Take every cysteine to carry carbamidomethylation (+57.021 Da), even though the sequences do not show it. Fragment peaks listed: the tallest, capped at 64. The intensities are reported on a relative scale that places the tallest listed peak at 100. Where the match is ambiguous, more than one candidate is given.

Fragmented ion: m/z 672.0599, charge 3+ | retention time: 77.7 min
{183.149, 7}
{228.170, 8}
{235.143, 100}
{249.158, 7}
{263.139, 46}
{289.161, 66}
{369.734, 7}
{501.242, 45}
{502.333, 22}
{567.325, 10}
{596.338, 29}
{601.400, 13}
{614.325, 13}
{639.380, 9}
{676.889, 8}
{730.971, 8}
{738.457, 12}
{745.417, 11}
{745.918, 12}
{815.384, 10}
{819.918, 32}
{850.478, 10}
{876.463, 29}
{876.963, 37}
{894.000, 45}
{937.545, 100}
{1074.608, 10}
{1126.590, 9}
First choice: VKSPLHLLDCIHVLLTR - confident, 99%
Formula: C91H156N26O23S
Calculated mass: 2013.1557 Da
Error: +1.1 ppm
Bond coverage: 8 of 16
From protein: Nuclear pore complex protein Nup155 (Nup155, Q99P88)
Stretches of unproven order: V1-K2, P4-L5, D9-I11, L14-R17
Explained peaks: 228.170: b2; 369.734: y6^2; 502.333: y4; 567.325: y14^3; 596.338: y15^3; 601.400: y5; 676.889: y11^2; 738.457: y6; 745.417: y12^2; 745.918: y12^2 M+1; 850.478: y14^2; 894.000: y15^2; 1126.590: y9
Probable co-eluting peptide: VYIGSFWSHPLLIPDNR, charge 3, m/z 672.02; its peaks: 263.139: b2; 289.161: y2; 501.242: y4; 614.325: y5; 937.545: y8; 1074.608: y9

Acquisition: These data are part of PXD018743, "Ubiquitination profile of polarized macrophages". The sample was sourced from Mus musculus. Experimental condition: material: macrophages; treatment: vehicle (PBS); extract: K-ε-GG ubiquitin remnant peptide enrichment. Protease: trypsin. Spectra were recorded on Q Exactive using HCD fragmentation.